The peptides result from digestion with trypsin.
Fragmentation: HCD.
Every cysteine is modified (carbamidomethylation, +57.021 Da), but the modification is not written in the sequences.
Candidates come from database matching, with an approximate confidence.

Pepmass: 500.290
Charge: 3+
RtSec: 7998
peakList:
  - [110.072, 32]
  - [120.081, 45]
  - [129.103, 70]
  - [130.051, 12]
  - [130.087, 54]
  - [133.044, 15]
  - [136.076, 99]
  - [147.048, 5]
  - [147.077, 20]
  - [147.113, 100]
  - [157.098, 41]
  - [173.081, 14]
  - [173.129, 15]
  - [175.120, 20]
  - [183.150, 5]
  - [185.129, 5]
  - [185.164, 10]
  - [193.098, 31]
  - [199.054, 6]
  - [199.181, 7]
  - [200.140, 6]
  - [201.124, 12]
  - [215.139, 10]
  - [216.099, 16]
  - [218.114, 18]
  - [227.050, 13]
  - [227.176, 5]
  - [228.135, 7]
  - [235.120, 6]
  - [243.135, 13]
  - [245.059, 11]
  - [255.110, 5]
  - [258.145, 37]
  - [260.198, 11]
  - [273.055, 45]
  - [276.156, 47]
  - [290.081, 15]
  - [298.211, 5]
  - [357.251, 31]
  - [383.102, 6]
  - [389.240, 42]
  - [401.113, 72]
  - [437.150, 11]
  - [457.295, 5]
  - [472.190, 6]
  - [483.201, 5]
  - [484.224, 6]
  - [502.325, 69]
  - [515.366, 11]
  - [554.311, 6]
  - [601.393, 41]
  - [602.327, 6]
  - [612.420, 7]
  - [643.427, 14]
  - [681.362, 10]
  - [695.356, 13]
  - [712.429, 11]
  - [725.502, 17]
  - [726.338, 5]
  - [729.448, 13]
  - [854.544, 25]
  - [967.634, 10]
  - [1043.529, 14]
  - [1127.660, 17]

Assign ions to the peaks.
y1 147.113; y2 260.198; y3 357.251; y5 612.420; y6 725.502; y7 854.544; y8 967.634; y9 1127.660; b2 157.098; b9 1043.529; y1-NH3 130.087; a2 129.103; immonium C(cam) 133.044

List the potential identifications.
  VGSQCLELRVPLK	highly likely